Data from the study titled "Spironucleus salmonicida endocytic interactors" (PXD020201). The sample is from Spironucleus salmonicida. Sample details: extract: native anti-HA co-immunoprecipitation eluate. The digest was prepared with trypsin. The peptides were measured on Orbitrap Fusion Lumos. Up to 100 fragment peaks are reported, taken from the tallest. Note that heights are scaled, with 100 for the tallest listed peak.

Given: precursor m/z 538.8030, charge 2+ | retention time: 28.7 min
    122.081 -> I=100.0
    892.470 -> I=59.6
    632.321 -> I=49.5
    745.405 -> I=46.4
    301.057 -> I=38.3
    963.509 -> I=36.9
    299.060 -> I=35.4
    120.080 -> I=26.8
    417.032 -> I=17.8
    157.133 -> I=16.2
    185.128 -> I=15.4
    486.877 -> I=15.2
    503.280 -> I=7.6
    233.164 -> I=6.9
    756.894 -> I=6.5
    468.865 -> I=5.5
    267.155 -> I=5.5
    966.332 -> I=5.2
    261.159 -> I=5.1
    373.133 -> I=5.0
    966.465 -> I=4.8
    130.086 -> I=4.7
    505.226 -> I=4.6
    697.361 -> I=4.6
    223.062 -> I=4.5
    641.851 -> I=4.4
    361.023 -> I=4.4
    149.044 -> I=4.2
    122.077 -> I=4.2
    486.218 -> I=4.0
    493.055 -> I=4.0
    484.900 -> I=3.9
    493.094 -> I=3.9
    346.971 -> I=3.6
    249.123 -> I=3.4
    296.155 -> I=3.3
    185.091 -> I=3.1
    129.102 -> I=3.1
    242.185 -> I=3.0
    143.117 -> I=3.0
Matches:
* IAFLEDQIK (confidence 99%)
Mods: none
Peak annotations: {"imm(F)": 120.08, "y1-H2O": 129.10, "y1-NH3": 130.09, "a2": 157.13, "b2": 185.13, "internal FL-CO": 233.16, "y2-H2O": 242.19, "internal FL": 261.16, "internal EDQ": 373.13, "internal LEDQ": 486.22, "y4": 503.28, "internal FLED": 505.23, "y5": 632.32, "y6": 745.41, "y7": 892.47, "y8": 963.51}